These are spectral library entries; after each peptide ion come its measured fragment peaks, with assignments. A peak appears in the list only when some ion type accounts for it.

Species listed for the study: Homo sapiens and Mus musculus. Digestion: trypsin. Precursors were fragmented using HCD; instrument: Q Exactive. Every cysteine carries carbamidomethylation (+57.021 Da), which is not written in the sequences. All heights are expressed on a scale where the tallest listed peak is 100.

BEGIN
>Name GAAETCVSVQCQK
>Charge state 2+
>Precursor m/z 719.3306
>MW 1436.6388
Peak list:
101.071 <24> [a2]
102.056 <14> [imm E]
129.066 <36> [b2]
129.102 <82> [y1-H2O]
130.086 <27> [y1-NH3]
147.113 <22> [y1]
200.104 <42> [b3]
329.145 <12> [b4]
435.202 <33> [y3]
545.248 <11> [y4-H2O]
546.240 <14> [y4-NH3]
563.263 <33> [y4]
662.323 <28> [y5]
710.313 <13> [precursor-H2O²⁺]
749.364 <100> [y6]
848.426 <48> [y7]
1008.468 <42> [y8]
1109.511 <40> [y9]
END
Match confidence: 99%